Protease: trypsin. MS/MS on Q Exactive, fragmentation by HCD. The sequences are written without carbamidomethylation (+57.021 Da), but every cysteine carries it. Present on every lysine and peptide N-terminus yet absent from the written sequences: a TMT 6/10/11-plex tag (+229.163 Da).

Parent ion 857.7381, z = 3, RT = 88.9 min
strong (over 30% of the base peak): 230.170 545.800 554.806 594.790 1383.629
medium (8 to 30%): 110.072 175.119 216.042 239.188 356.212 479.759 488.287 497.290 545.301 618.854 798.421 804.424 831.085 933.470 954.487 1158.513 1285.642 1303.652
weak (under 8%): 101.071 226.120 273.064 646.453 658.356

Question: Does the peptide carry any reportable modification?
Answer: Yes, specifically phosphorylation on S2 and phosphorylation on Y10.

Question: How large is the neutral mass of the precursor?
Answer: Take the m/z, subtract 1.00728, multiply what remains by 3, and you get 2570.192 Da.

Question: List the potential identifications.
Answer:
1. GS[Phospho]FKDDPQLY[Phospho]QEIQER, 0.99

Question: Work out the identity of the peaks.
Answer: 175.12 [y1] | 545.30 [y4] | 1158.51 [y8] | 1383.63 [y10] | 479.76 [b4^2+] | 594.79 [b6^2+] | 1285.64 [b7] | 356.21 [b2-H3PO4] | 488.29 [b5-H3PO4^2+] | 545.80 [b6-H3PO4^2+] | 658.36 [b8-H3PO4^2+] | 226.12 [internal PQ] | 101.07 [immonium Q] | 216.04 [immonium Y(ph)] | 230.17 [whole tag]

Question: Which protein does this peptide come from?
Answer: Rho guanine nucleotide exchange factor 16 (ARHGEF16, Q5VV41), residues 207 to 222.

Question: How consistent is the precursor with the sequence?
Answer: A theoretical m/z of 857.7360 puts the error at +2.5 ppm.